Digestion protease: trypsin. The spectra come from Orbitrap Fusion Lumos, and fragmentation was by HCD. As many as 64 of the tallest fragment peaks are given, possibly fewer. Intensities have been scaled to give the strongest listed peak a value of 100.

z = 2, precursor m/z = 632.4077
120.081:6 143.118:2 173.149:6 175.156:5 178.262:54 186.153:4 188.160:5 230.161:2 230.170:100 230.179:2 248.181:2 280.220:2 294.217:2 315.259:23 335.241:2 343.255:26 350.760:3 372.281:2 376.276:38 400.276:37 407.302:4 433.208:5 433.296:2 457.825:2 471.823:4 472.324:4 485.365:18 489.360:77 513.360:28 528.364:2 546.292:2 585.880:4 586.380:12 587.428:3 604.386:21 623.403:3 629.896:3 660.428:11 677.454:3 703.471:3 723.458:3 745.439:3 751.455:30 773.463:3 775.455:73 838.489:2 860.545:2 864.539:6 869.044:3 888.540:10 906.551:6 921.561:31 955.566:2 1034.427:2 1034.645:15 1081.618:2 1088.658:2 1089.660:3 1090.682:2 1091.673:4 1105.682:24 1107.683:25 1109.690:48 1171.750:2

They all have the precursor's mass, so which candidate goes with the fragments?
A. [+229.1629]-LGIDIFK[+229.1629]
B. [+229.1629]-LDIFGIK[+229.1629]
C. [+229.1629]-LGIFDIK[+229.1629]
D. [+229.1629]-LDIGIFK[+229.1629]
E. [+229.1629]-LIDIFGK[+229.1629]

Select C ([+229.1629]-LGIFDIK[+229.1629]).

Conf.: almost certain
Peaks accounted for: imm(F) = 120.08, tag ion = 230.17, a1 = 315.26, b1 = 343.26, a2 = 372.28, y1 = 376.28, b2 = 400.28, int GIFD = 433.21, a3 = 485.37, y2 = 489.36, b3 = 513.36, y3-18 = 586.38, y3 = 604.39, prec-18^2 = 623.40, b4 = 660.43, y4 = 751.46, b5 = 775.46, a6 = 860.55, y5 = 864.54, b6 = 888.54, y6 = 921.56